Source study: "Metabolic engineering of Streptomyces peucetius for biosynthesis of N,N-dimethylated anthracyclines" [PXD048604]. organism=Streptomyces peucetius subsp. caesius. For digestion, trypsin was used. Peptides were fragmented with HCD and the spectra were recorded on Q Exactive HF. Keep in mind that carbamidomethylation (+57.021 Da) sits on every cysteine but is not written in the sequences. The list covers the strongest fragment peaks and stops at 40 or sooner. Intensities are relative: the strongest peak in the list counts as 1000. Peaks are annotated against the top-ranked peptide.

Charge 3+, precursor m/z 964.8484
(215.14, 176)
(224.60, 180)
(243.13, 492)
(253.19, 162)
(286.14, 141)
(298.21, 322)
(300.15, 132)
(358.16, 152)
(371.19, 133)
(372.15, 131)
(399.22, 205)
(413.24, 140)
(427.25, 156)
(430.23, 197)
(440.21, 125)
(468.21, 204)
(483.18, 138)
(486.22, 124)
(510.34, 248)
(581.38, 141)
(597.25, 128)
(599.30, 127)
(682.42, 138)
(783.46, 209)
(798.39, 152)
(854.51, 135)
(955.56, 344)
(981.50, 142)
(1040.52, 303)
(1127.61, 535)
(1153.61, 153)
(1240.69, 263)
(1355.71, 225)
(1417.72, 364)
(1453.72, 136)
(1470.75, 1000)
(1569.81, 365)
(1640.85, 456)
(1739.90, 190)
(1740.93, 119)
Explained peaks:
- 510.34: y(4)+
- 581.38: y(5)+ +A
- 682.42: y(6)+ +T
- 783.46: y(7)+ +T
- 854.51: y(8)+ +A
- 955.56: y(9)+ +T
- 1127.61: y(11)+ +GD
- 1240.69: y(12)+ +L
- 1355.71: y(13)+ +D
- 1470.75: y(14)+ +N(deam)
- 1569.81: y(15)+ +V
- 1640.85: y(16)+ +A
- 1739.90: y(17)+ +V
- 298.21: b(3)+ +ALL
- 427.25: b(4)+ +E
- 798.39: b(8)+
- 1040.52: b(10)+ +IE
- 1153.61: b(11)+ +I
- 1453.72: y(14)-NH3+
- 215.14: int(LE-CO)
- 243.13: int(LE)
- 286.14: int(AVN(deam))
- 300.15: int(ADI)
- 358.16: int(DIE)
- 371.19: int(LEQ)
- 372.15: int(QGAD)
- 413.24: int(EIVA)
Peptide: ALLEQGADIEIVAVN(deam)DLGDTATTAHLLK
Reliability: very strong
PTMs: deamidation on N15
Bonds covered: 17 of 27
Organism: Streptomyces peucetius
Neutral mass: 2891.523 Da
Residues the ladder does not order: A1-L3, Q5-D8, I9-E10, G18-D19, H25-K28